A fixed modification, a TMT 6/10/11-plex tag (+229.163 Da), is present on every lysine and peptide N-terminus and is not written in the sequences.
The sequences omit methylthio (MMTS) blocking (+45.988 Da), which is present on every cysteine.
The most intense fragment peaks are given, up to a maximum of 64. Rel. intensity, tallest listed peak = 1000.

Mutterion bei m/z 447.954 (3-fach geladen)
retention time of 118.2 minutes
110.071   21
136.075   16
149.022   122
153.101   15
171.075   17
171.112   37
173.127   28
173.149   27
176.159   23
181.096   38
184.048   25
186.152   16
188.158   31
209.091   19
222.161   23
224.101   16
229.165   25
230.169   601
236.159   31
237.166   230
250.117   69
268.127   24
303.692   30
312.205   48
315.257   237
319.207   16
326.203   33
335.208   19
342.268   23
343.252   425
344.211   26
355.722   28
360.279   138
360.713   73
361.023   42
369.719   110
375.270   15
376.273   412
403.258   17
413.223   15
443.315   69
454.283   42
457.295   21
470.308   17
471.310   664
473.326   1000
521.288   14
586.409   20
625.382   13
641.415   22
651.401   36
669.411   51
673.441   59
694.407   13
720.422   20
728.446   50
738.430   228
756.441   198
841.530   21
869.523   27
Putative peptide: IQPTSLPK 99%
Molecular formula: C56[13C]8H110N12[15N]2O16
Calculated monoisotopic mass: 1340.8433 Da
Intensity explained: 76%
Backbone bonds with an ion: 6 of 7
Species: Rattus norvegicus
Observed mass: 1340.840 Da
Peak labels: 376.273 is y1, 473.326 is y2, 237.166 is y2^2, 586.409 is y3, 673.441 is y4, 343.252 is b1, 471.310 is b2, 669.411 is b4, 756.441 is b5, 869.523 is b6, 454.283 is b2-17, 651.401 is b4-18, 738.430 is b5-18, 315.257 is a1, 443.315 is a2, 641.415 is a4, 728.446 is a5, 841.530 is a6, 230.169 is whole tag

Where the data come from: Species in the dataset: Mus musculus and Rattus norvegicus. Digested with trypsin. Tandem mass spectra were obtained on Q Exactive HF.